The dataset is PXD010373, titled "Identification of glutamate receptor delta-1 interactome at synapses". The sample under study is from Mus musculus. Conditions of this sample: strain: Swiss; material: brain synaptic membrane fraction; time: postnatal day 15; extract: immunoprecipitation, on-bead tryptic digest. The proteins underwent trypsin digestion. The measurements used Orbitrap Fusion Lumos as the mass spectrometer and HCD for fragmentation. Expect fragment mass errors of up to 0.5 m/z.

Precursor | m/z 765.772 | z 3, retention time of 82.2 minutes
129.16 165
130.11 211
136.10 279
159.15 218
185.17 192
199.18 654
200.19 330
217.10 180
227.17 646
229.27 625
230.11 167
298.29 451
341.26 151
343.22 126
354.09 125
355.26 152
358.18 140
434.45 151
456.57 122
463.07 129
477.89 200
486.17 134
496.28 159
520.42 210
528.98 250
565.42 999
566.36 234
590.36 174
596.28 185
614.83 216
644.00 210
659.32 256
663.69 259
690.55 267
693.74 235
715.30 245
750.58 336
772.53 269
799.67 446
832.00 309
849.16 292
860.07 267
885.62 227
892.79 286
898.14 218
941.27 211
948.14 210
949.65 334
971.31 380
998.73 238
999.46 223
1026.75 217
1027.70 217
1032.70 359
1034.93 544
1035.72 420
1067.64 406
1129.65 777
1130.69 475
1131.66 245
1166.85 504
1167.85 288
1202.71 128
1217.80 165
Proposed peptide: LLQAISRDGIVPFLQVFGHGK, probability 0.99
Mods: none
Calculated mass: 2294.2899 Da
Explained intensity: 45%
Bonds covered: 10 of 20
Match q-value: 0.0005
Protein: Solute carrier family 12 member 5 (Slc12a5, Q91V14)
Precursor neutral mass: 2294.294 Da
Interpreted peaks:
- 129.16: y1-H2O
- 130.11: y1-NH3
- 199.18: a2
- 227.17: b2
- 341.26: y3
- 355.26: b3
- 477.89: b9^2
- 565.42: y10^2
- 614.83: y11^2
- 690.55: y19^3
- 772.53: y7
- 885.62: y8
- 949.65: b17^2
- 971.31: y18^2
- 1032.70: y9
- 1034.93: y19^2
- 1067.64: b10
- 1129.65: y10
- 1130.69: y10 isotope
- 1166.85: b11
- 1167.85: b11 isotope